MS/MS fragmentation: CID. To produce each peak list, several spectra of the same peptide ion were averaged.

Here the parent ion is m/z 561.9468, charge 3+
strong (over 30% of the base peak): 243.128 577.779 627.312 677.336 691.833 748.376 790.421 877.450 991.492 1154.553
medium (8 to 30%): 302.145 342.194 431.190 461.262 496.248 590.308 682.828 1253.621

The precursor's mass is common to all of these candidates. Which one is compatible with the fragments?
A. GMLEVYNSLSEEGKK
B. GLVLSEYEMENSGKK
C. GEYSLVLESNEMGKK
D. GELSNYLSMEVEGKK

Result: A, GMLEVYNSLSEEGKK. Ion matches (b and y): 15 for A, 0 for B, 0 for C and 1 for D.

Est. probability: 99%
Fragment ions:
243.128 internal-LE
302.145 b(3)
342.194 internal-LEV
431.190 b(4)
461.262 y(4)
496.248 y(9)++
577.779 y(10)++
590.308 y(5)
627.312 y(11)++
677.336 y(6)
682.828 y(12)-H2O++
691.833 y(12)++
748.376 y(13)++
790.421 y(7)
877.450 y(8)
991.492 y(9)
1154.553 y(10)
1253.621 y(11)